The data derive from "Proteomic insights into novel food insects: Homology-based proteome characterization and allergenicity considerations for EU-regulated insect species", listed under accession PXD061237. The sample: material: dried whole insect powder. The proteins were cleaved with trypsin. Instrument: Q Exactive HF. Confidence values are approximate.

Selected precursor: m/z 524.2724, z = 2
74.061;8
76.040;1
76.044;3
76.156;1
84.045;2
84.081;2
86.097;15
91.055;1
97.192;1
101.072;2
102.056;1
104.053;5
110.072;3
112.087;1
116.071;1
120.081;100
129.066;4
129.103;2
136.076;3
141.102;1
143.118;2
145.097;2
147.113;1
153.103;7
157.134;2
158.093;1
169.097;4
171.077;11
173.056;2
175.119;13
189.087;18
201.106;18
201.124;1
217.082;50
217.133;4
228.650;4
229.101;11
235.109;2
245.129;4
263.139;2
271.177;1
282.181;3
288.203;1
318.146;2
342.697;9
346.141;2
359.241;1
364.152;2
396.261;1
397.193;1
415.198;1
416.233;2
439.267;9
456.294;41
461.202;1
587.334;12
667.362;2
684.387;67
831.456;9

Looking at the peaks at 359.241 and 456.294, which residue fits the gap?
The peaks are 97.053 apart, matching proline (P) with residue mass 97.053.

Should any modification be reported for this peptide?
No, nothing to report.

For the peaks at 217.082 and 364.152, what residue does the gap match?
Observed difference: 147.070. Matching residue: phenylalanine (F). Residue mass: 147.068.

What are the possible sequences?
{"TDFPMPAIR": "99%"}

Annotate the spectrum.
175.119 = y1, 288.203 = y2, 359.241 = y3, 456.294 = y4, 228.650 = y4 2+, 587.334 = y5, 684.387 = y6, 342.697 = y6 2+, 831.456 = y7, 416.233 = y7 2+, 217.082 = b2, 364.152 = b3, 461.202 = b4, 158.093 = y1-NH3, 271.177 = y2-NH3, 439.267 = y4-NH3, 667.362 = y6-NH3, 346.141 = b3-H2O, 74.061 = a1, 189.087 = a2, 141.102 = internal PA-CO, 169.097 = internal PA, 201.106 = internal PM-CO, 217.133 = internal FP-CO, 229.101 = internal PM, 245.129 = internal FP, 282.181 = internal PAI, 397.193 = internal PMPA, 86.097 = L/I immonium, 104.053 = M immonium, 112.087 = R-NH3 immonium, 120.081 = F immonium

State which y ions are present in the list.
y1, y2, y3, y4, y5, y6 and y7.

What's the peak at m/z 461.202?
Peak at m/z 461.202, assigned b4: the first 4 residues (TDFP), charge 1+.

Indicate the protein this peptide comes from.
Cytochrome c oxidase subunit 4 (cox4, M1R0B9, Locusta migratoria), residues 48 to 56.